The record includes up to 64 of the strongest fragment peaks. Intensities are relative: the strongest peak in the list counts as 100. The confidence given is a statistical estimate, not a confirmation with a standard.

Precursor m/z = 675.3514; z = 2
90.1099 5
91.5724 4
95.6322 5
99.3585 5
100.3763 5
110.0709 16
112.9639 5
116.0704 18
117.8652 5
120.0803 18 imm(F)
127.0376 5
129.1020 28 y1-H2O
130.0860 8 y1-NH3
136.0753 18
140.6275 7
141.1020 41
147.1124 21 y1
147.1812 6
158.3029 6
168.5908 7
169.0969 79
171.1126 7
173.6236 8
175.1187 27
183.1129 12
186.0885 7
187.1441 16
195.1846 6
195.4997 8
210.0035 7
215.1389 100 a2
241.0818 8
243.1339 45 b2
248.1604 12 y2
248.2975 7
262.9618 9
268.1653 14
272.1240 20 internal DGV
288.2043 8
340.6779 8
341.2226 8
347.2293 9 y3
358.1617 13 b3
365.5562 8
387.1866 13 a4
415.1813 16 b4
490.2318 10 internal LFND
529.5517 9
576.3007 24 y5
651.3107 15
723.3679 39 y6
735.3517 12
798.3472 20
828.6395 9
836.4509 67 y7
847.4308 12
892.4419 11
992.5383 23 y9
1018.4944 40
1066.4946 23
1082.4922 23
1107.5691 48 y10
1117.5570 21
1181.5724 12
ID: VE[Methyl]DGVLFNDVTK (probable, 90%)
Mods: methylation on E2
Molecular formula: C60H96N14O21
Backbone bonds with an ion: 9 of 11
Neutral mass: 1348.688 Da

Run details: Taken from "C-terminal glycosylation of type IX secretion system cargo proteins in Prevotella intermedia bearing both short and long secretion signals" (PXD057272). The material is from Prevotella intermedia ATCC 25611 = DSM 20706. The sample: strain: ATCC 25611; medium: brain-heart infusion and tryptic soy broth with hemin, vitamin K and cysteine; time: 24 h growth. The peptides come from proteins digested with trypsin. The instrument used was Orbitrap Fusion Lumos.